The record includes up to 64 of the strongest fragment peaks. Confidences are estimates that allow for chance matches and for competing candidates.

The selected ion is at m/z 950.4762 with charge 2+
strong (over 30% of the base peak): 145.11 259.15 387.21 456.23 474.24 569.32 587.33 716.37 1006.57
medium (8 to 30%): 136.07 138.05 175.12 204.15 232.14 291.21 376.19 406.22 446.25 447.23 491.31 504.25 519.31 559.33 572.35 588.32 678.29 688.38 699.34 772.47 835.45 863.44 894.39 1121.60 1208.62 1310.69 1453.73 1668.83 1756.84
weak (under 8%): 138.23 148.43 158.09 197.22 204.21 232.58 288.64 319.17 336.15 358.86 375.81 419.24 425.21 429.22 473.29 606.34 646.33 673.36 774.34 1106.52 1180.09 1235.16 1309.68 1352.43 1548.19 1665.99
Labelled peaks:
y1	175.12
y5	572.35
y7	772.47
y9	1006.57
y10	1121.60
y11	1208.62
y12	1309.68
y14	1453.73
b1	232.14
b2	319.17
b3	376.19
b4	447.23
b5	504.25
b9	894.39
b16	1668.83
y1-17	158.09
y12-18^2	646.33
b4-18	429.22
a1	204.15
a4	419.24
int(AYT)	336.15
imm. Y	136.07
tag ion	145.11
y12 13C	1310.69
Matches:
  [iTRAQ4plex]-SSGAGSTSDAYTVIQVGR | very strong, 99%
Mods: an iTRAQ 4-plex tag on the N-terminus | Elemental formula: C76[13C]3H130N23[15N]O30 | Share of listed intensity explained: 34% | Observed mass: 1898.938 Da | Residues the ladder does not order: A10-Y11, T12-V13, I14-V16

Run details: The sample material stems from Mus musculus. Conditions of this sample: material: sperm; itraq mix: Cmtm4 knockout and wild type. Protease for the digest: trypsin. The data come from Q Exactive.